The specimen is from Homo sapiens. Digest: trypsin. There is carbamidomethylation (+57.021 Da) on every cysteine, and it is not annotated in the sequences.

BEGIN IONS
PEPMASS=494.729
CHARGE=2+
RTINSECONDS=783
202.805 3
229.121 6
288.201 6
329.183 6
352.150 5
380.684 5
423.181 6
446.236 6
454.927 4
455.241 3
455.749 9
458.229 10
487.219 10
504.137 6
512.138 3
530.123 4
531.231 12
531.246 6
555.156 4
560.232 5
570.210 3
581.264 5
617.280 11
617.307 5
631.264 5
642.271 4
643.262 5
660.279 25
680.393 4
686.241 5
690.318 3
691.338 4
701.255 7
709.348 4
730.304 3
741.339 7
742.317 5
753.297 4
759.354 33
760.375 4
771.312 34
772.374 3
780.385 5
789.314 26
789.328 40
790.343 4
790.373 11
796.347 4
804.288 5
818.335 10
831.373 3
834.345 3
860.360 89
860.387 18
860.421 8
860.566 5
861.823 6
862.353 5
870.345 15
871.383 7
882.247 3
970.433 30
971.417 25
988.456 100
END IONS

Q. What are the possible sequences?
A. KAEEY[Phospho]LR, high, 99%

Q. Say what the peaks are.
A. 288.201 [y2] | 329.183 [b3] | 458.229 [b4] | 531.231 [y3] | 642.271 [y4-H2O] | 660.279 [y4] | 701.255 [b5] | 771.312 [y5-H2O] | 789.314 [y5] | 860.360 [y6] | 988.456 [precursor]

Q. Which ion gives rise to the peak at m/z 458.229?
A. The signal at m/z 458.229 is annotated b4: the first 4 residues (KAEE), charge 1+.

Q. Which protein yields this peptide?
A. Origin recognition complex subunit 6 (ORC6, Q9Y5N6), residues 23 to 29.

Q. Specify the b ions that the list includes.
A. b3, b4 and b5.